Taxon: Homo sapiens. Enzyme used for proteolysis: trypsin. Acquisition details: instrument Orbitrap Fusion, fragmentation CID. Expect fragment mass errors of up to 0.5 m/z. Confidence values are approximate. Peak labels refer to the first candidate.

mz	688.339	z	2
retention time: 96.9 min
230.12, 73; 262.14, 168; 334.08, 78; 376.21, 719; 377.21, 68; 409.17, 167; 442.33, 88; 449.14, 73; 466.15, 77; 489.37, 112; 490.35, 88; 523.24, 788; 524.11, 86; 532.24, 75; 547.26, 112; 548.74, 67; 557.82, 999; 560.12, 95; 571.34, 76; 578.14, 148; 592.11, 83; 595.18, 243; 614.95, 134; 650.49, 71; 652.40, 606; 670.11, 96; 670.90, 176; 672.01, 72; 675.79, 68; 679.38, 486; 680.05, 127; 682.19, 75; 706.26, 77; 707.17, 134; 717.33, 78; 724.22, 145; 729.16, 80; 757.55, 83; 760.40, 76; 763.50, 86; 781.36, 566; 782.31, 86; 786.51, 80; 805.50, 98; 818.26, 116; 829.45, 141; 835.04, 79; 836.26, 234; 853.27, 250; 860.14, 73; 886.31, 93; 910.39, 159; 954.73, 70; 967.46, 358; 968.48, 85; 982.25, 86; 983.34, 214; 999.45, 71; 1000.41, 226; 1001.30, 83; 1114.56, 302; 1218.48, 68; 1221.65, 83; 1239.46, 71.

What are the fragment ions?
376.21  y1+
523.24  y2+
652.40  y3+
781.36  y4+
910.39  y5+
967.46  y6+
1114.56  y7+
557.82  y7++
614.95  y8++
262.14  b2+
409.17  b3+
466.15  b4+
595.18  b5+
724.22  b6+
853.27  b7+
1000.41  b8+
548.74  y7-H2O++
449.14  b4-NH3+
578.14  b5-NH3+
706.26  b6-H2O+
707.17  b6-NH3+
836.26  b7-NH3+
982.25  b8-H2O+
983.34  b8-NH3+
679.38  parent-H2O++
377.21  y1+ isotope
524.11  y2+ isotope
782.31  y4+ isotope
968.48  y6+ isotope
1001.30  b8+ isotope

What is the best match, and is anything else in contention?
FNFGEEEFK(+229.16)
Posterior probability: 99%